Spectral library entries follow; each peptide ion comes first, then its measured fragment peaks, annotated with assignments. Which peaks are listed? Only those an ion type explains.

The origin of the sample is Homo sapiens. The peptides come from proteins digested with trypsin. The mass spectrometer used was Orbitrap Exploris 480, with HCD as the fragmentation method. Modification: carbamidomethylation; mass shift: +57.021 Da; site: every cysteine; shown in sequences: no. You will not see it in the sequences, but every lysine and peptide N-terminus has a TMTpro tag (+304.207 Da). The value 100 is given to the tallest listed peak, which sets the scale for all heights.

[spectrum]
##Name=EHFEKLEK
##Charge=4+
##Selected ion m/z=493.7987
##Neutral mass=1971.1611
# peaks
- 110.071 100 H immonium
- 120.081 64 F immonium
- 434.257 53 b1
- 451.320 41 y1
- 305.215 38 intact tag
- 571.316 33 b2
- 286.162 24 b2 2+
- 562.352 19 y2-H2O
- 580.362 15 y2
- 406.262 10 a1
- 424.217 9 b4 2+
- 543.321 9 a2
- 693.447 8 y3
- 359.696 6 b3 2+
- 427.248 5 b5 3+
- 627.900 4 y5 2+
- 709.422 3 internal FEK
- 847.433 3 b4
Assignment confidence: very high, 99%

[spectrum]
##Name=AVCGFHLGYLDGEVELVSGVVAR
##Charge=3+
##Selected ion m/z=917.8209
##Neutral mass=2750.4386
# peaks
- 110.071 100 H immonium
- 839.441 54 b5
- 488.753 34 b6 2+
- 1214.675 28 y12
- 120.081 26 F immonium
- 573.806 26 b8 2+
- 692.373 24 b4
- 811.446 21 a5
- 1662.870 19 y16
- 175.119 18 y1
- 1329.702 16 y13
- 136.076 16 Y immonium
- 1442.786 12 y14
- 1028.609 12 y10
- 800.499 11 y8
- 376.251 9 b1
- 475.320 9 b2
- 929.549 9 y9
- 545.296 8 b7 2+
- 588.347 7 y6
- 305.214 7 intact tag
- 655.338 7 b9 2+
- 976.491 7 b6
- 1605.846 6 y15
- 687.415 6 y7
- 635.350 6 b3
- 1775.954 6 y17
- 862.926 5 b13 2+ 13C
- 223.155 4 internal HL-CO
- 158.093 4 y1-NH3
- 862.423 4 b13 2+
- 251.150 4 internal HL
- 501.314 4 y5
- 769.394 3 b11 2+
- 1157.654 3 y11
- 948.502 3 y18-NH3 2+
- 229.119 3 internal LD
- 348.257 3 a1
- 229.129 3 y2-NH3
- 711.879 3 b10 2+
- 911.958 2 b14 2+
Assignment confidence: very high, 99%

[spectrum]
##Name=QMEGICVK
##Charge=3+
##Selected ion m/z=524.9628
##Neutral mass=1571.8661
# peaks
- 451.320 100 y1
- 750.378 86 b4
- 433.273 62 b1
- 550.389 36 y2
- 693.356 33 b3
- 564.314 31 b2
- 232.111 30 internal CV-CO
- 710.419 26 y3
- 305.215 14 intact tag
- 863.461 13 b5
- 143.118 12 internal GI-CO
- 835.467 11 a5
- 405.278 9 a1
- 665.361 7 a3
- 536.319 6 a2
- 187.071 4 internal EG
- 261.090 4 internal ME
- 722.382 4 a4
- 732.366 3 b4-H2O
- 260.106 3 internal CV
- 547.289 2 b2-NH3
- 318.112 2 internal MEG
- 233.095 2 internal ME-CO
- 171.113 1 internal GI
- 845.449 1 b5-H2O
- 274.122 1 internal IC
Assignment confidence: very high, 99%